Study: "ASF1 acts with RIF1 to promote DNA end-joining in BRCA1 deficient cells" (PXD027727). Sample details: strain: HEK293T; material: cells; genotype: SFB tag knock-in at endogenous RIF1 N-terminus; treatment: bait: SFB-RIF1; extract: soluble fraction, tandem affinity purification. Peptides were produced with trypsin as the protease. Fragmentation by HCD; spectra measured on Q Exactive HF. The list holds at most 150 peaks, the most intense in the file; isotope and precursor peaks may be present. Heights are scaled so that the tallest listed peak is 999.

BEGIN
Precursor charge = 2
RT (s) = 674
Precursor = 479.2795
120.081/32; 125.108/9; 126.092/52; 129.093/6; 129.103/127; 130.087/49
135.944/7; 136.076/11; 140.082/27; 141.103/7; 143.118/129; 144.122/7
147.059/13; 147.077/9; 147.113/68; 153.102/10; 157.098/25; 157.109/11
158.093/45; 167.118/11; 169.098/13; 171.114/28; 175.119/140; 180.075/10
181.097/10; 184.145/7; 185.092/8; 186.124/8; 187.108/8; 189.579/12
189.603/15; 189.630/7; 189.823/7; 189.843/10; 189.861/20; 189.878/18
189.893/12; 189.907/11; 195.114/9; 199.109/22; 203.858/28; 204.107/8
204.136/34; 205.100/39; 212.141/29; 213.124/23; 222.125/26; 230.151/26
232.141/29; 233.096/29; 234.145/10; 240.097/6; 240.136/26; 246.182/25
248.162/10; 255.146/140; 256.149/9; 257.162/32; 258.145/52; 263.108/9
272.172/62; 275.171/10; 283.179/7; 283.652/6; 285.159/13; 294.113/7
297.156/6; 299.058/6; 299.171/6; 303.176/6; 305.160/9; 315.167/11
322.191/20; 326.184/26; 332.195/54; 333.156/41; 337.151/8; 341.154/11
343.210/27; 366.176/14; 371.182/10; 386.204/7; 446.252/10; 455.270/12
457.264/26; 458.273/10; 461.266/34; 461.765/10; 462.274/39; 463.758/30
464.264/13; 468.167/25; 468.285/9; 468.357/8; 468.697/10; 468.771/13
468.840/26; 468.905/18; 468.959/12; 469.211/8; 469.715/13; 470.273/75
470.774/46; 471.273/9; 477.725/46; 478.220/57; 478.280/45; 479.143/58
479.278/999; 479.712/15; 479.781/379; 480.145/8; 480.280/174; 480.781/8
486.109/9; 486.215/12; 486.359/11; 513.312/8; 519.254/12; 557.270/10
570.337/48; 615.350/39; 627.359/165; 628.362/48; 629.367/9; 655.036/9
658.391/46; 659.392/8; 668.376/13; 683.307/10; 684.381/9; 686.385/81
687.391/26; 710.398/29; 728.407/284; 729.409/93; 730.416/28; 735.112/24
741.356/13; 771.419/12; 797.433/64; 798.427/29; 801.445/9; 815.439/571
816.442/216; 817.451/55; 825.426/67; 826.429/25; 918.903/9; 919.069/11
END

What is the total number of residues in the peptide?
Length: 9 residues.

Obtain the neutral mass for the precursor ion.
It comes to 956.544 Da, via (m/z − 1.00728) × 2.

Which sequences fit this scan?
NISAKTAPR
How sure: 95%

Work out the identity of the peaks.
479.278,precursor++
479.781,precursor++ iso1
480.280,precursor++ iso2
255.146,y(2)-NH3
175.119,y(1)
686.385,b(7)
470.273,precursor-H2O++
272.172,y(2)
470.774,precursor-H2O++ iso1
658.391,a(7)
158.093,y(1)-NH3
615.350,b(6)
343.210,y(3)
687.391,b(7) iso1
326.184,y(3)-NH3
668.376,b(7)-H2O
315.167,b(3)
157.109,y(1)-H2O
471.273,precursor-H2O++ iso2
256.149,y(2)-NH3 iso1
659.392,a(7) iso1
480.781,precursor++ iso3
386.204,b(4)
297.156,b(3)-H2O
299.171,b(6)-H2O++